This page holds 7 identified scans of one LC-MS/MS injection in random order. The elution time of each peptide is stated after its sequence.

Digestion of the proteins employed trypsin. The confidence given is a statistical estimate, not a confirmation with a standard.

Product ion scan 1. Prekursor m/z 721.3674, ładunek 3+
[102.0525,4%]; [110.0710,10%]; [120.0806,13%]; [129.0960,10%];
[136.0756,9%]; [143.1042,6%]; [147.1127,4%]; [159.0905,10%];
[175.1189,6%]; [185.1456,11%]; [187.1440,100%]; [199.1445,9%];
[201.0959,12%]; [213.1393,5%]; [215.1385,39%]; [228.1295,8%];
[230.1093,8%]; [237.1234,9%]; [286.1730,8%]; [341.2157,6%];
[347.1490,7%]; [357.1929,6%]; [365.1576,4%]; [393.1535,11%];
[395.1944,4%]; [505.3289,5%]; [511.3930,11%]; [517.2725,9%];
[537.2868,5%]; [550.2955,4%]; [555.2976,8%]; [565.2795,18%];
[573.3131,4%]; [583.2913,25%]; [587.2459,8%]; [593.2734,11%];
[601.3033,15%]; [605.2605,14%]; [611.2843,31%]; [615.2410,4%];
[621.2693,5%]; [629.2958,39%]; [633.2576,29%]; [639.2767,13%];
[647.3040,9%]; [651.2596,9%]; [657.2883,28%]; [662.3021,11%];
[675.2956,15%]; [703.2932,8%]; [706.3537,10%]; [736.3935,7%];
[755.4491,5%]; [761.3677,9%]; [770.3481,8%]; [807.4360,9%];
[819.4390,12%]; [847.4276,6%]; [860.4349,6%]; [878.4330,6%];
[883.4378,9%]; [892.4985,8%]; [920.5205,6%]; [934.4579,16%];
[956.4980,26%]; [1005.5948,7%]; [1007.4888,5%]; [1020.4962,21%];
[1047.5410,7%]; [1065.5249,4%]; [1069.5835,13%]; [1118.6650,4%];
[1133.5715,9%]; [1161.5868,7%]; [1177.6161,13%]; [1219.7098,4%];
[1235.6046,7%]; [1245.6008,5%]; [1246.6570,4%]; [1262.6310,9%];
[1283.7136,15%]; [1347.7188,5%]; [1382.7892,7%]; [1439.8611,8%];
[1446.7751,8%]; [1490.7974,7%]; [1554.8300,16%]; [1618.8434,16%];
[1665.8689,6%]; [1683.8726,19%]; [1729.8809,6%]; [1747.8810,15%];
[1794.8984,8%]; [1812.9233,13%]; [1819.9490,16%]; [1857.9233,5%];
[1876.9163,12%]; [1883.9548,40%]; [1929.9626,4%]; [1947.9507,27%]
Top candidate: TLAEEGDVTLLHLTM(ox)LSM(ox)R - very high, 99%
Annotation: 110.0710 imm(H), 175.1189 y1, 187.1440 a2, 215.1385 b2, 286.1730 b3, 706.3537 y6-CH4SO, 770.3481 y6, 819.4390 y7-CH4SO, 883.4378 y7, 956.4980 y8-CH4SO, 1020.4962 y8, 1069.5835 y9-CH4SO, 1133.5715 y9, 1246.6570 y10, 1283.7136 y11-CH4SO, 1347.7188 y11, 1382.7892 y12-CH4SO, 1446.7751 y12, 1554.8300 y14-CH4SO, 1618.8434 y14, 1683.8726 y15-CH4SO, 1729.8809 y15-H2O, 1747.8810 y15, 1812.9233 y16-CH4SO, 1876.9163 y16, 1883.9548 y17-CH4SO, 1929.9626 y17-H2O, 1947.9507 y17
Retention time: 54.0 min

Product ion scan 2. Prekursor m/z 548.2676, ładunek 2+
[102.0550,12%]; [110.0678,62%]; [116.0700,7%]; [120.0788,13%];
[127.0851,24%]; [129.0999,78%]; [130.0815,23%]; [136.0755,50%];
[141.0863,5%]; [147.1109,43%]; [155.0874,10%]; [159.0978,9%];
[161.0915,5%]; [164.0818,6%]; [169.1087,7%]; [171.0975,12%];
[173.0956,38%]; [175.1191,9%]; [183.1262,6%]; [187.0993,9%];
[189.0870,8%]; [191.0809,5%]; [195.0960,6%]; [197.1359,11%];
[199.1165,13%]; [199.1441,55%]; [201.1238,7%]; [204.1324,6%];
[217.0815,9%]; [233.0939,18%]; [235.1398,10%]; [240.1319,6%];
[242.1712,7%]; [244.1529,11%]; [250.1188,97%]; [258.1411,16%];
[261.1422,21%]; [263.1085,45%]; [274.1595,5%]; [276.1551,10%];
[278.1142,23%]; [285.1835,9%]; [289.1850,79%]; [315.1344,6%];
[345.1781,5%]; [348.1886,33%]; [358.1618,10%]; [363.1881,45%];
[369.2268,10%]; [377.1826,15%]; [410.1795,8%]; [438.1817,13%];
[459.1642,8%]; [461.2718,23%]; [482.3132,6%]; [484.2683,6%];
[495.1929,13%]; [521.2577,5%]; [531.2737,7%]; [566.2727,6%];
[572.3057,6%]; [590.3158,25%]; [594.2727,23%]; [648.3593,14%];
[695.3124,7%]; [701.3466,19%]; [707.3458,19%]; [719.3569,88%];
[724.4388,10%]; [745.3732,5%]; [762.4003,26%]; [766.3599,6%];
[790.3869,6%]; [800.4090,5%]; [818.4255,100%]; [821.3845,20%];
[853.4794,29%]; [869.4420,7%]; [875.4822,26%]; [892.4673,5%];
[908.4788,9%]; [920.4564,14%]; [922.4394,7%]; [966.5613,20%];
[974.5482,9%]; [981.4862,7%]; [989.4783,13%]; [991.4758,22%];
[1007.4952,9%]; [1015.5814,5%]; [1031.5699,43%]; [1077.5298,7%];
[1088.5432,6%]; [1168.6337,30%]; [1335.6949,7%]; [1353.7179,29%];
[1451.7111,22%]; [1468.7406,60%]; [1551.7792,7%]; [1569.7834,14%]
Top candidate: NYVEEISGGK - very high, 99%
Annotation: 102.0550 imm(E), 136.0755 imm(Y), 147.1109 y1, 204.1324 y2, 250.1188 a2, 278.1142 b2, 348.1886 y4, 358.1618 internal-VEE, 377.1826 b3, 461.2718 y5, 572.3057 y6-H2O, 590.3158 y6, 701.3466 y7-H2O, 719.3569 y7, 800.4090 y8-H2O, 818.4255 y8, 981.4862 y9
Likely also present: ATNGGAHGVINVSVSEK, charge 3, m/z 547.28; its peaks: 276.1551 y2, 363.1881 y3, 648.3593 y6, 762.4003 y7, 875.4822 y8, 974.5482 y9, 1031.5699 y10, 1168.6337 y11, 1353.7179 y14
Retention time: 14.7 min

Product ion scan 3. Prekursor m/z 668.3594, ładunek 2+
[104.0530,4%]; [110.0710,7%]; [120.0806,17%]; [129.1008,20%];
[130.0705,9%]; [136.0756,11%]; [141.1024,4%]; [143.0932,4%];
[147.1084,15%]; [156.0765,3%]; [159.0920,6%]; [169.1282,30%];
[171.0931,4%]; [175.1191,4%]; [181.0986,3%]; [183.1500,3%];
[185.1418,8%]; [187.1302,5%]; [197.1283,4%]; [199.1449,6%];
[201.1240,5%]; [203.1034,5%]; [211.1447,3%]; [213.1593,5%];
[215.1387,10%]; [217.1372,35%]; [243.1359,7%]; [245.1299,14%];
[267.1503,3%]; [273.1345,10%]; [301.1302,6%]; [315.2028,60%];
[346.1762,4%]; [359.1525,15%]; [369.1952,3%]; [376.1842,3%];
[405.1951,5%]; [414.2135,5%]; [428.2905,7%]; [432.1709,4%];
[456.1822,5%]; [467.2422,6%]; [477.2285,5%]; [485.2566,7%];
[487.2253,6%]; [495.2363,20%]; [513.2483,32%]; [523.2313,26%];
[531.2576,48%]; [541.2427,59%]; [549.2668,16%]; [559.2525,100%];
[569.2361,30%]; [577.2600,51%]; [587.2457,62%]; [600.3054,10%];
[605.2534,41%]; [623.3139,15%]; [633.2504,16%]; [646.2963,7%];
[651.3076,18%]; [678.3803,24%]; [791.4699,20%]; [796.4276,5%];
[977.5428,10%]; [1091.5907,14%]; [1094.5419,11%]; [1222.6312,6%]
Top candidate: IMNWLSYIPAK - very high, 99%
Annotation: 104.0530 imm(M), 129.1008 y1-H2O, 136.0756 imm(Y), 159.0920 imm(W), 201.1240 y2-NH3, 217.1372 a2, 245.1299 b2, 315.2028 y3, 414.2135 internal-NWL, 428.2905 y4, 432.1709 internal-MNW, 678.3803 y6, 791.4699 y7, 977.5428 y8, 1091.5907 y9, 1222.6312 y10
Retention time: 61.0 min

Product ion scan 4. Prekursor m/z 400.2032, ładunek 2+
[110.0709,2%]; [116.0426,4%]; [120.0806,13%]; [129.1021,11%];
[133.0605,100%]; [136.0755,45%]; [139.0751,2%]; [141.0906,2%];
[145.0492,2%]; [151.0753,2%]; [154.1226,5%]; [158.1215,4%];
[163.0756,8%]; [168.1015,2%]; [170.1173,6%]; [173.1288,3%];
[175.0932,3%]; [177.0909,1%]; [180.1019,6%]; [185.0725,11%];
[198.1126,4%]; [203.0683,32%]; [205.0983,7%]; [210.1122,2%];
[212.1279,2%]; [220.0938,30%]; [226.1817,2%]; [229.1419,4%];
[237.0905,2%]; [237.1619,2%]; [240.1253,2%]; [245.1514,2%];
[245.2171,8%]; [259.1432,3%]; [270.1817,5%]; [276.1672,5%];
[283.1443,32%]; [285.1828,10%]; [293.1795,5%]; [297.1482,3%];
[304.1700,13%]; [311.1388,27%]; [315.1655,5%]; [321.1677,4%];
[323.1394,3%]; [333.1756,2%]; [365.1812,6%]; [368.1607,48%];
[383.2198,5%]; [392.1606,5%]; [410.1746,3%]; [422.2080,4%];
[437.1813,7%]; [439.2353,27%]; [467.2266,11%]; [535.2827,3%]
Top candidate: YFGVLSN - high, 95%
Annotation: 120.0806 imm(F), 133.0605 y1, 136.0755 imm(Y), 203.0683 y2-NH3, 205.0983 internal-FG, 220.0938 y2, 270.1817 internal-GVL, 283.1443 a2, 311.1388 b2, 315.1655 y3-H2O, 333.1756 y3, 368.1607 b3, 439.2353 a4, 467.2266 b4
Retention time: 43.3 min

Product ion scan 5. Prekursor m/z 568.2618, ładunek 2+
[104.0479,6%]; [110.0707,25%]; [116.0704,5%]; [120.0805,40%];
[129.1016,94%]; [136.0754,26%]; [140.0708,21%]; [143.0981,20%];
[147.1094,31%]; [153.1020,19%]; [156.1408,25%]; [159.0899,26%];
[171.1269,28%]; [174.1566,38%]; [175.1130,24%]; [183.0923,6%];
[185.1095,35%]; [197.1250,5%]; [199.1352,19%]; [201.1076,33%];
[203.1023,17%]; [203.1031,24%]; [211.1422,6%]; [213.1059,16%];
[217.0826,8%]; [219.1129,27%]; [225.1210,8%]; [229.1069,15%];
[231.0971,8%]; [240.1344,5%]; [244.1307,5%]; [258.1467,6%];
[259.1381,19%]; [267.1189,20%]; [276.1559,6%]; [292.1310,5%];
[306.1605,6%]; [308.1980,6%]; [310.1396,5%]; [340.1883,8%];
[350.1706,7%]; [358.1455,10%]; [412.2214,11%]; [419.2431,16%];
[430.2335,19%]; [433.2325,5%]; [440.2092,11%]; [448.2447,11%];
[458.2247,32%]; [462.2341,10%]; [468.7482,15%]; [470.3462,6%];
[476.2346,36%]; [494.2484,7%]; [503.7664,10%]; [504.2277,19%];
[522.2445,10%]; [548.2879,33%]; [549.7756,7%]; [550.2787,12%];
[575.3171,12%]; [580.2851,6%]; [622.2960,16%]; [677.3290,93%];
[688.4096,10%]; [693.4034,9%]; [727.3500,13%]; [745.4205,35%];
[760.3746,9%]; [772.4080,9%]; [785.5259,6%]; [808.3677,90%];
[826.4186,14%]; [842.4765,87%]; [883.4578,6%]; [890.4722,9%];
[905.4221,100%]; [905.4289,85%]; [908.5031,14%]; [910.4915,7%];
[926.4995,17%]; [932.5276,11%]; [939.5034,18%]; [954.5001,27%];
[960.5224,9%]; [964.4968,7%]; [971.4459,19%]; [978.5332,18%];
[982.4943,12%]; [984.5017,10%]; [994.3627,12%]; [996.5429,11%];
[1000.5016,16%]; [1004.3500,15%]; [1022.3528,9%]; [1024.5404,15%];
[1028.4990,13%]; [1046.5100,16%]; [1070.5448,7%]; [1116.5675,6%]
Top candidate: ETPMEEIMR - very high, 99%
Annotation: 203.1023 a2, 231.0971 b2, 306.1605 y2, 310.1396 b3-H2O, 419.2431 y3, 548.2879 y4, 677.3290 y5, 808.3677 y6, 905.4221 y7
Retention time: 36.1 min

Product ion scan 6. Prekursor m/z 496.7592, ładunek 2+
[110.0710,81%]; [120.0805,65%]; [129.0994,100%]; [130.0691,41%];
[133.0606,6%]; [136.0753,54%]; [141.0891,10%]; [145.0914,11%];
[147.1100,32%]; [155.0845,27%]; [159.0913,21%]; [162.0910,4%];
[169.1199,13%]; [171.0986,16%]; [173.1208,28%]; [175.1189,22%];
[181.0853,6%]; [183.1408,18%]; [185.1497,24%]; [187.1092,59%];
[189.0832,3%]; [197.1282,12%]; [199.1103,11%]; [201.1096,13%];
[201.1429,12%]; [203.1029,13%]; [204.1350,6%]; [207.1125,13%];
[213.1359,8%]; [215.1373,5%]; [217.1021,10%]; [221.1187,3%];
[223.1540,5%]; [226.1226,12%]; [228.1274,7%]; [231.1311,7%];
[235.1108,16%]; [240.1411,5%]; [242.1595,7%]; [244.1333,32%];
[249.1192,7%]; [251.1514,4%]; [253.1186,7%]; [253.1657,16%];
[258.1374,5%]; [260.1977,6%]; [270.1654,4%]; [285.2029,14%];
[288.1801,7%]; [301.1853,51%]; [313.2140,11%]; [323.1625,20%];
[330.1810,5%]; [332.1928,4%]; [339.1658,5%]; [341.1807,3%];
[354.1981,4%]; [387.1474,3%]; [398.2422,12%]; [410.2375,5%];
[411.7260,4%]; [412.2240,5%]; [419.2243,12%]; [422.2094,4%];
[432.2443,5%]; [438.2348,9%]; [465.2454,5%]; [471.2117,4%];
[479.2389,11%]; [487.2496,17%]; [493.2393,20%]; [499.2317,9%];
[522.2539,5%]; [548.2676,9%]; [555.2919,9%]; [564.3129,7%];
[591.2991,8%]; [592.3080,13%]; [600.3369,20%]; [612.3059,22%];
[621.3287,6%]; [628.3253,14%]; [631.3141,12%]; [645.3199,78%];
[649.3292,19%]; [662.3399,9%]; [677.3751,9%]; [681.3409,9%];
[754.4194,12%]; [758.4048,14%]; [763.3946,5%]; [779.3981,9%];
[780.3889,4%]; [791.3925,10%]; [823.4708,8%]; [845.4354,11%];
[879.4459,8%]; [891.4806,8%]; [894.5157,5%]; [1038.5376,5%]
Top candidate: FSLPESNAK - high, 90%
Annotation: 120.0805 imm(F), 201.1096 y4-H2O++, 207.1125 a2, 235.1108 b2, 323.1625 y6++, 330.1810 b3-H2O, 332.1928 y3, 419.2243 y4, 548.2676 y5, 645.3199 y6, 758.4048 y7, 845.4354 y8
Likely also present: LKADEAYVIGEPGK, charge 3, m/z 497.27; its peaks: 204.1350 y2, 301.1853 y3, 487.2496 y5, 600.3369 y6, 628.3253 b6, 791.3925 b7
Retention time: 16.0 min

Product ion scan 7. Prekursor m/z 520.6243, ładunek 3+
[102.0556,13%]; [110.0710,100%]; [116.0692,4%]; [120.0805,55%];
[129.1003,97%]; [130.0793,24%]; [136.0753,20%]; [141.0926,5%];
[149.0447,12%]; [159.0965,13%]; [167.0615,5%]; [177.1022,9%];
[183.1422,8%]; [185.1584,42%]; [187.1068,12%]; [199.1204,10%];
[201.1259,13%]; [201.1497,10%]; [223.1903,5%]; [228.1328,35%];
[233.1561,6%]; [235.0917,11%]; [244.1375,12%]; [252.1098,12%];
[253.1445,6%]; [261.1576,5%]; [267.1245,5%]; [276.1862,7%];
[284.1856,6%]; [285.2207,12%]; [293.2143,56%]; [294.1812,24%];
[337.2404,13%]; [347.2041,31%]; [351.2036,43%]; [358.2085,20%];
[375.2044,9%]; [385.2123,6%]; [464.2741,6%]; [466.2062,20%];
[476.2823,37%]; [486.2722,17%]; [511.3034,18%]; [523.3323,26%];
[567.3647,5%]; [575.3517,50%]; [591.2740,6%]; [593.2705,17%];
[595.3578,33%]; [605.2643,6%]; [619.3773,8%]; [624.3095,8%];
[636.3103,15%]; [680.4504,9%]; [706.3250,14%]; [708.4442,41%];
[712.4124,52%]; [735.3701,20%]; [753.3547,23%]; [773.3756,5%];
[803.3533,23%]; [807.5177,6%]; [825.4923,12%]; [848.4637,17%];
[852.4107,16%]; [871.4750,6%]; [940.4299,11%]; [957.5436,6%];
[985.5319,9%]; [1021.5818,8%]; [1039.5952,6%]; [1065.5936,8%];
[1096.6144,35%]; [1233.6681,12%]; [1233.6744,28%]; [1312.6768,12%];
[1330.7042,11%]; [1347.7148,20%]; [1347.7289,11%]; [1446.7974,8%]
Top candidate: DIRPLLVEEHPNK - very high, 99%
Annotation: 102.0556 imm(E), 110.0710 imm(H), 201.1259 a2, 261.1576 y2, 358.2085 y3, 385.2123 b3, 567.3647 a5, 595.3578 b5, 624.3095 y5, 680.4504 a6, 708.4442 b6, 753.3547 y6, 807.5177 b7, 852.4107 y7, 1065.5936 b9
Retention time: 16.8 min